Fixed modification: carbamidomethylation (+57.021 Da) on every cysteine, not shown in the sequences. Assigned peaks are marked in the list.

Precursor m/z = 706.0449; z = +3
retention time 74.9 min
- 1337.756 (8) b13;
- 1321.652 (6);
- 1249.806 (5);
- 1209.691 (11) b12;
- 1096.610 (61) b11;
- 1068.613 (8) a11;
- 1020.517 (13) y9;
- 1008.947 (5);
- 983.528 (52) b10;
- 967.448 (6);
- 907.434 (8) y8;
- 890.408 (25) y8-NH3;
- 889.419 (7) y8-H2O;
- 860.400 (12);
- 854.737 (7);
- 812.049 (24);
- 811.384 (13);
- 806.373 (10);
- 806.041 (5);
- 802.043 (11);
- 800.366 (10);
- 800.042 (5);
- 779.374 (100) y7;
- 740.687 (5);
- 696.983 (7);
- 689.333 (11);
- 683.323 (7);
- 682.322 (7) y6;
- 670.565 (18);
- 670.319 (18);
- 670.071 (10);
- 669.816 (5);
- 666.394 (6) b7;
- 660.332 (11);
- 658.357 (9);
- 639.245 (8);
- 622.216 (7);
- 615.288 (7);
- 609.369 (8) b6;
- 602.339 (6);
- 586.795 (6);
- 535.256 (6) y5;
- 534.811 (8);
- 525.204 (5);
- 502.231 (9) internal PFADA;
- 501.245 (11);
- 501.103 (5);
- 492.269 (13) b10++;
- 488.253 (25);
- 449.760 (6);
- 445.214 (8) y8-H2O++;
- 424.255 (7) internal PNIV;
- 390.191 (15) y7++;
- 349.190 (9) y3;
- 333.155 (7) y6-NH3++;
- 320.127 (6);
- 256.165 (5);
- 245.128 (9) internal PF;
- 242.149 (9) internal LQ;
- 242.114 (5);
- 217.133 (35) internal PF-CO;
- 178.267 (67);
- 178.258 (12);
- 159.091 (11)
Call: KGPNIVGPYGLLQPFADAMK [0.90]
Modifications: none
Elemental formula: C98H154N24O26S
Mass error: -2.7 ppm
Share of listed intensity explained: 51%
Bonds covered: 9 of 19
Protein: NADH-ubiquinone oxidoreductase chain 1 (ND1, K9MVJ3)
Residues: 35-54
Stretches of unproven order: K1-V6, P8-G10, A16-D17, A18-K20

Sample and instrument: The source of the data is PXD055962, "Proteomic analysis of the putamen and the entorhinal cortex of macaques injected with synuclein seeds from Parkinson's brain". Sample conditions: organism: Papio (baboon). The protease used was trypsin. Data were collected with HCD fragmentation on Orbitrap Fusion Lumos.